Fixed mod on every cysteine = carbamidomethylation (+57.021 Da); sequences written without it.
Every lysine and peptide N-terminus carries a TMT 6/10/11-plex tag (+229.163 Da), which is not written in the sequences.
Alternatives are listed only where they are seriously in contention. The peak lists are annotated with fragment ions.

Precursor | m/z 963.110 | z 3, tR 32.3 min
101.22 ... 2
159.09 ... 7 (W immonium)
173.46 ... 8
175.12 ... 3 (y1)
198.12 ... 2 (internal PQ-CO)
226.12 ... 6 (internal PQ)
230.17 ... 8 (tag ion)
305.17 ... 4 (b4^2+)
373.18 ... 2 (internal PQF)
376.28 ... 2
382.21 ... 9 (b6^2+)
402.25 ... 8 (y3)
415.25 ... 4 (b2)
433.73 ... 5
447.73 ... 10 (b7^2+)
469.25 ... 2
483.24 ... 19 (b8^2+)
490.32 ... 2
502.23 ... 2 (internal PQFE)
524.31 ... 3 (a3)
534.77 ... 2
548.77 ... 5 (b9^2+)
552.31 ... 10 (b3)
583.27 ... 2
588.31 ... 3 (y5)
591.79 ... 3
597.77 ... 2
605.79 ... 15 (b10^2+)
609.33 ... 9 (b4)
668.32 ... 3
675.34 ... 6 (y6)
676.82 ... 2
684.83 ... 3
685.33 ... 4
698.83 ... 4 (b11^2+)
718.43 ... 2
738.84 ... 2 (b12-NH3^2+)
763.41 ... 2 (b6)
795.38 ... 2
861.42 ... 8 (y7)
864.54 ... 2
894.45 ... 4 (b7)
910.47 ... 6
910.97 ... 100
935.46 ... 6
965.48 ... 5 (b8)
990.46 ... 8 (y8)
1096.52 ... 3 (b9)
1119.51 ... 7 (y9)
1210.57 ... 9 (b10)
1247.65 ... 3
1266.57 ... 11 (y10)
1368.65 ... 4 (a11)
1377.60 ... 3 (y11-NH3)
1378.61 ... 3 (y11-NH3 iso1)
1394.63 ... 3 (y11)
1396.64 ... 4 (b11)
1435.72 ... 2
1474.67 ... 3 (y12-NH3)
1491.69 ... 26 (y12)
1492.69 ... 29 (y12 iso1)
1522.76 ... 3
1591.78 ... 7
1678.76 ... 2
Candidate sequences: {"ANHGPGMAMNWPQFEEWSADLNR": 0.99}
Chemical formula: C124[13C]4H184N35[15N]O37S2
Calculated mass: 2886.3169 Da
Backbone bonds with an ion: 18 of 22
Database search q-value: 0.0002
Species: Homo sapiens
Observed mass: 2886.308 Da

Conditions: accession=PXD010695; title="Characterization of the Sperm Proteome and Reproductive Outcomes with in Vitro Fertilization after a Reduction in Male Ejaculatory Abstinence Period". Organism of origin: Homo sapiens. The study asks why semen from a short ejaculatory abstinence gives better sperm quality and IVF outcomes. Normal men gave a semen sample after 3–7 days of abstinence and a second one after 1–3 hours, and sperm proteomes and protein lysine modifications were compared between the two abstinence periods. Conditions of this sample: material: sperm from semen; clinical group: normal. The peptides result from digestion with trypsin. Mass spectrometer Orbitrap Fusion, fragmentation HCD.